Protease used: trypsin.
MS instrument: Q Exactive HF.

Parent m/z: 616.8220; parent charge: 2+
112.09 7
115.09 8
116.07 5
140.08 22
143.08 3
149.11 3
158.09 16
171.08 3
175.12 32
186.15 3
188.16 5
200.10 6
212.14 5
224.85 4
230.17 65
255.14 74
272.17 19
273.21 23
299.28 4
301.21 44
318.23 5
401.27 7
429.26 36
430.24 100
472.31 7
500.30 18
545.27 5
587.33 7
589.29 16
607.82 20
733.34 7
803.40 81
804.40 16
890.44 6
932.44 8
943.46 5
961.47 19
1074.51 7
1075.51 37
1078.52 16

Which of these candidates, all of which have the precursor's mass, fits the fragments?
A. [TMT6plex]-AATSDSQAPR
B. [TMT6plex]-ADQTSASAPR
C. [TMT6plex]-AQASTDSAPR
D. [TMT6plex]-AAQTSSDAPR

C, that is, [TMT6plex]-AQASTDSAPR. b and y ions matched to peaks: 6 for A, 8 for B, 13 for C and 9 for D.

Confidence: firm, 99%
Assigned peaks: 430.24 y4, 803.40 b6, 255.14 y2-NH3, 230.17 tag ion, 301.21 b1, 429.26 b2, 175.12 y1, 273.21 a1, 607.82 prec-H2O++, 272.17 y2, 961.47 b8, 500.30 b3, 158.09 y1-NH3, 932.44 y9, 112.09 imm. R-NH3, 587.33 b4, 472.31 a3, 401.27 a2, 733.34 y7, 890.44 b7, 200.10 int(QA), 943.46 b8-H2O, 545.27 y5